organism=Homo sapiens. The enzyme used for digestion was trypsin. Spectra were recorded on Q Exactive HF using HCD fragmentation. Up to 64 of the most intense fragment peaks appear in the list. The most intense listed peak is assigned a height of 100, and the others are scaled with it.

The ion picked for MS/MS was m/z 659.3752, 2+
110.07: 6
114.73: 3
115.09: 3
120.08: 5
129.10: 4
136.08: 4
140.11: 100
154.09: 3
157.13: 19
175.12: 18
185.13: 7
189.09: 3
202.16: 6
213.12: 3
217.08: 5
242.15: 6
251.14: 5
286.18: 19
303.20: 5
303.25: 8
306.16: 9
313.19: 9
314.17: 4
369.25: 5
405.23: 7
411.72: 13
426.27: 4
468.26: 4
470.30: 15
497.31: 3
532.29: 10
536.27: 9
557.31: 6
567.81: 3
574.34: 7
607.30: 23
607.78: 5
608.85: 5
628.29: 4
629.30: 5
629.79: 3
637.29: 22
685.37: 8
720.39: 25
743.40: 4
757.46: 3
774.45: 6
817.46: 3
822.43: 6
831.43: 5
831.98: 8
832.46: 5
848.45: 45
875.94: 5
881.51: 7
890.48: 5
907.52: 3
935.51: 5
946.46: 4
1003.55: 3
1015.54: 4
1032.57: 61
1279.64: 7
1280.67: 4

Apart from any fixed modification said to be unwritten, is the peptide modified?
Yes, report propionylation on K2 and propionylation on K3.

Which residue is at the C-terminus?
Arginine [R].

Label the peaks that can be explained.
175.12 = y(1); 286.18 = b(2); 306.16 = y(2); 313.19 = QLA internal; 405.23 = y(3); 426.27 = K(prop)QL internal; 470.30 = b(3); 497.31 = K(prop)K(prop)Q internal; 536.27 = y(4); 607.30 = y(5); 608.85 = y(9)^2; 720.39 = y(6); 831.43 = y(7)-NH3; 848.45 = y(7); 1015.54 = y(8)-NH3; 1032.57 = y(8)

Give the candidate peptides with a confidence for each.
TK(prop)K(prop)QLAMVMR
Assignment confidence: 0.90
Alternative assignments: -

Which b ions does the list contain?
b2 and b3.

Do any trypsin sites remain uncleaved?
None present.

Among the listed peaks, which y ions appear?
y1, y2, y3, y4, y5, y6, y7, y8 and y9.